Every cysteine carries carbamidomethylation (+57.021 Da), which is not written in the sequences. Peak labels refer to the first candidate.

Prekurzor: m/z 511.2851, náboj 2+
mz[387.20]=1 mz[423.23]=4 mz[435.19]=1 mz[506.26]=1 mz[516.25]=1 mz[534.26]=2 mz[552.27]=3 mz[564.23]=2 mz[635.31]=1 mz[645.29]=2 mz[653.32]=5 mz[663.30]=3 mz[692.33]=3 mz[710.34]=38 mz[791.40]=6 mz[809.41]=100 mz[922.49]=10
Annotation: 423.23 -> y3+, 552.27 -> y4+, 653.32 -> y5+, 710.34 -> y6+, 809.41 -> y7+, 922.49 -> y8+, 534.26 -> y4-H2O+, 635.31 -> y5-H2O+, 692.33 -> y6-H2O+, 791.40 -> y7-H2O+, 435.19 -> GTEF internal
Putative peptide: VIVGTEFEK
ID confidence: 0.99
Modified residues: none | Bonds covered: 6 of 8 | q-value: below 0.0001 | Observed mass: 1020.556 Da

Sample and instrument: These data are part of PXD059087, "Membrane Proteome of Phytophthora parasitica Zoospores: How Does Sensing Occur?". The sample derives from Phytophthora nicotianae. Recorded for this sample: material: zoospore flagella membrane fraction; time: zoospore stage; medium: V8 liquid medium, then 2% water agar for 7 days, zoospores released in water; extract: membrane-enriched (Mem-PER), SDS-PAGE gel band in-gel tryptic digest. The digesting enzyme was trypsin. For these measurements the instrument was timsTOF Pro.